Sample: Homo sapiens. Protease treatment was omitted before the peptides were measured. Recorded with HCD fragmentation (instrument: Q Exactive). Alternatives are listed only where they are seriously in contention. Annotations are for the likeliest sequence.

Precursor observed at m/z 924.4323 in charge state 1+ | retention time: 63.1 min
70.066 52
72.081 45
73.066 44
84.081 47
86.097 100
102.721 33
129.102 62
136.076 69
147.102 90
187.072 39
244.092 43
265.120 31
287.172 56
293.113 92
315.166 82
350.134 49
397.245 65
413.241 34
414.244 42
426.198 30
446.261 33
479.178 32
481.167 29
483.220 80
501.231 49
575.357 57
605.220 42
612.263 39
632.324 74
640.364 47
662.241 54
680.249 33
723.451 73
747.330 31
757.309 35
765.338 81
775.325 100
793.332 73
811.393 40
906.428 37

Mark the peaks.
446.261 = y5 | 632.324 = y7 +GE | 293.113 = b2 +YE | 350.134 = b3 +G | 479.178 = b4 +E | 680.249 = b7 +GSG | 793.332 = b8 +L | 605.220 = b6-H2O | 662.241 = b7-H2O | 775.325 = b8-H2O | 265.120 = a2 | 765.338 = a8 | 906.428 = prec-H2O | 244.092 = int. GEG | 315.166 = int. GSGL | 86.097 = imm L/I | 136.076 = imm Y

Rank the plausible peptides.
YEGEGSGLI (0.99)

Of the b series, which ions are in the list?
b2, b3, b4, b7 and b8.

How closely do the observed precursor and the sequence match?
Calculation gives m/z 924.4309, hence an error of +1.5 ppm.

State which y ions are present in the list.
y5 and y7.